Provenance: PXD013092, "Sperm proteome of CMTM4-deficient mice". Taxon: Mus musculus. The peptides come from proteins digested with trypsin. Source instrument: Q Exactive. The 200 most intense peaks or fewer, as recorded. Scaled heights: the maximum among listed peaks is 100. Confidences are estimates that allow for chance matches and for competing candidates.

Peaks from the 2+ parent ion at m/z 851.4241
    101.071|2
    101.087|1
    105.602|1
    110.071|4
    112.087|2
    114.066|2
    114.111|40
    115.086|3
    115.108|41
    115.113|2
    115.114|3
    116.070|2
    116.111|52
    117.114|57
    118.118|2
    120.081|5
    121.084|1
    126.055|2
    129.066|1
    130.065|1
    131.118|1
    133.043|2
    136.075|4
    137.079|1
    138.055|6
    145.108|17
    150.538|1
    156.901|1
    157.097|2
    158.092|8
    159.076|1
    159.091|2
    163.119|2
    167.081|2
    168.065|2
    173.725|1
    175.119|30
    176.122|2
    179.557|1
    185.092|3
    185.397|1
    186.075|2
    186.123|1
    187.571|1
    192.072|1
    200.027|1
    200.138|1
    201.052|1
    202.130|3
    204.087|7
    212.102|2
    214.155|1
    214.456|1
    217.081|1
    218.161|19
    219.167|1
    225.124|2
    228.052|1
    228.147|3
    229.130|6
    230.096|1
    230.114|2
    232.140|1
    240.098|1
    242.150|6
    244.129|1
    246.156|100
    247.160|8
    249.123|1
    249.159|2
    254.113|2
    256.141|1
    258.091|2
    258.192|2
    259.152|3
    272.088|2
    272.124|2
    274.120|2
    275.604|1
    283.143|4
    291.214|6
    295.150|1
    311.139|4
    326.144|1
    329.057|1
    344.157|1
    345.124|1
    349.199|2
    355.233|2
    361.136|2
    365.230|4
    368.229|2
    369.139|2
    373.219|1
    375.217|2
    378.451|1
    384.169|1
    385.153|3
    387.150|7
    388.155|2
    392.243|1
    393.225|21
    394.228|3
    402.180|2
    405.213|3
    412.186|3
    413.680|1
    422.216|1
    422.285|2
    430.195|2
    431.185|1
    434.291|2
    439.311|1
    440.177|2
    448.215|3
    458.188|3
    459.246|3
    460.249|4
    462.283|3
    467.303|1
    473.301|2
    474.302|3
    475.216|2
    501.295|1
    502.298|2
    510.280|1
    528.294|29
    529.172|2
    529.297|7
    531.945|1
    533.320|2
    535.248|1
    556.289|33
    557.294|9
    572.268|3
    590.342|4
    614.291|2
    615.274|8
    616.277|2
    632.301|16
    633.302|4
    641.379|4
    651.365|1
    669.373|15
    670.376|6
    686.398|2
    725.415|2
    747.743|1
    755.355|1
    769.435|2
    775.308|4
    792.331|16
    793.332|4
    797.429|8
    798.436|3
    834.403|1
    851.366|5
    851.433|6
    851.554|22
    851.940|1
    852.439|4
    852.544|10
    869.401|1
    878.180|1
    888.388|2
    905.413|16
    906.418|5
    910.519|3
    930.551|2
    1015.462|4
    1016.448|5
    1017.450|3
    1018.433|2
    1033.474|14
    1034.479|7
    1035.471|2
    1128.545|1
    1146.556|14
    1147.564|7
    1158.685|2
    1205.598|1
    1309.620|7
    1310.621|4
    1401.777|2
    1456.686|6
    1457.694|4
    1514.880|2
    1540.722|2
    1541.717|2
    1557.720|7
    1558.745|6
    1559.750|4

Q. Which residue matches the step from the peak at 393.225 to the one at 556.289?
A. Measured gap 163.064 versus residue mass 163.063: a match to tyrosine (Y).

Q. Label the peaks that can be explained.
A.
175.12 y_1
448.22 y_4
535.25 y_5
632.30 y_6
792.33 y_7
905.41 y_8
1033.47 y_9
1146.56 y_10
1309.62 y_11
246.16 b_1
393.23 b_2
556.29 b_3
669.37 b_4
797.43 b_5
910.52 b_6
1456.69 b_11
158.09 y_1-NH3
228.15 y_2-H2O
229.13 y_2-NH3
344.16 y_3-NH3
431.19 y_4-NH3
614.29 y_6-H2O
615.27 y_6-NH3
775.31 y_7-NH3
888.39 y_8-NH3
1015.46 y_9-H2O
1016.45 y_9-NH3
1128.55 y_10-H2O
375.22 b_2-H2O
651.37 b_4-H2O
218.16 a_1
365.23 a_2
528.29 a_3
641.38 a_4
769.44 a_5
157.10 int. PS-CO
167.08 int. PS-H2O
185.09 int. PS
214.16 int. LQ-CO
230.10 int. C[+57.0215]P-CO
242.15 int. LQ
254.11 int. PSS-H2O
258.09 int. C[+57.0215]P
272.12 int. PSS
274.12 int. LC[+57.0215]
283.14 int. FY-CO
311.14 int. FY
345.12 int. C[+57.0215]PS
355.23 int. LQL
361.14 int. SSDA
387.15 int. PSSD
402.18 int. QLC[+57.0215]
405.21 int. YLQ
458.19 int. PSSDA
101.07 immonium Q
112.09 immonium R-NH3
120.08 immonium F
133.04 immonium C(cam)
136.08 immonium Y
145.11 tag ion
114.11 tag reporter
115.11 tag reporter
115.11 tag reporter
115.11 tag reporter
116.11 tag reporter
117.11 tag reporter
118.12 tag reporter isotope
121.08 immonium F isotope
137.08 immonium Y isotope
176.12 y_1 isotope
219.17 a_1 isotope
247.16 b_1 isotope
388.16 int. PSSD isotope
394.23 b_2 isotope
529.30 a_3 isotope
557.29 b_3 isotope
616.28 y_6-NH3 isotope
633.30 y_6 isotope
670.38 b_4 isotope
793.33 y_7 isotope
798.44 b_5 isotope
906.42 y_8 isotope
1017.45 y_9-NH3 isotope
1034.48 y_9 isotope
1147.56 y_10 isotope
1310.62 y_11 isotope
1457.69 b_11 isotope

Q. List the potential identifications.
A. [+144.1021]-TFYLQLC[+57.0215]PSSDAR (confidence 99%)